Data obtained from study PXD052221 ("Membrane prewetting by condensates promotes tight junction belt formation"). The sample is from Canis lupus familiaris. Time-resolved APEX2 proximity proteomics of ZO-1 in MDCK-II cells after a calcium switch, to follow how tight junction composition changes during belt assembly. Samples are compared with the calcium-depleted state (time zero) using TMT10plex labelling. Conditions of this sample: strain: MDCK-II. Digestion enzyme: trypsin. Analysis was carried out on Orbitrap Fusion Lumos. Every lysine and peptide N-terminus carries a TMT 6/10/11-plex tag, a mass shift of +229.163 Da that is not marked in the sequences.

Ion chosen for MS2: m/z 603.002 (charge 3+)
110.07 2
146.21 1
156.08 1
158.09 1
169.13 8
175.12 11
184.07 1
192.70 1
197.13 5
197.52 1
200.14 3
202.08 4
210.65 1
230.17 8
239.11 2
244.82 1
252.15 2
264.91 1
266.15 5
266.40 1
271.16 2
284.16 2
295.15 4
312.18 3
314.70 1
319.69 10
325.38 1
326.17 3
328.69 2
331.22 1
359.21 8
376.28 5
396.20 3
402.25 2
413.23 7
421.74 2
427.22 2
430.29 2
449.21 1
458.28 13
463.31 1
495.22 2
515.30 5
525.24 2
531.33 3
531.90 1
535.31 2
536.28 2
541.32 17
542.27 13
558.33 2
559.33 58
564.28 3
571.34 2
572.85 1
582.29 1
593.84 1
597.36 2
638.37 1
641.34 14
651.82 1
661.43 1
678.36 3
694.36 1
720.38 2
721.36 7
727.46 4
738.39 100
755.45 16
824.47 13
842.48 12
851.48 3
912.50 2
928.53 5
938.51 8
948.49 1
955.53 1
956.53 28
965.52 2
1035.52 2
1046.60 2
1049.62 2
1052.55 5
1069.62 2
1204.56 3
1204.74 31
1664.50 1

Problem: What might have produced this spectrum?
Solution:
1. EVTPVSNIPVETHR (99%)

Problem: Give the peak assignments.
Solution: 738.39 = y6; 559.33 = b3; 956.53 = b7; 541.32 = b3-H2O; 755.45 = b5; 641.34 = y5; 542.27 = y4; 824.47 = b6-H2O; 458.28 = b2; 842.48 = b6; 175.12 = y1; 230.17 = tag ion; 938.51 = b7-H2O; 169.13 = PV-CO internal; 359.21 = b1; 413.23 = y3; 721.36 = y6-NH3; 928.53 = a7; 197.13 = PV internal; 1052.55 = y9; 266.15 = PVS-H2O internal; 295.15 = y2-NH3; 727.46 = a5; 202.08 = SN internal; 564.28 = PVETH internal; 326.17 = PVE internal; 851.48 = y7; 312.18 = y2; 531.33 = a3; 396.20 = y3-NH3; 430.29 = a2; 720.38 = y6-H2O; 965.52 = y8; 110.07 = imm H; 525.24 = y4-NH3; 284.16 = PVS internal; 1035.52 = y9-NH3; 239.11 = TH internal; 427.22 = PVET internal; 638.37 = b4-H2O; 158.09 = y1-NH3; 948.49 = y8-NH3; 331.22 = a1; 184.07 = SN-H2O internal

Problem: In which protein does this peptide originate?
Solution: Endoplasmic reticulum transmembrane helix translocase (ATP13A1, A0A8P0TQU5), residues 558 to 571.

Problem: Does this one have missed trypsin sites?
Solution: No missed sites.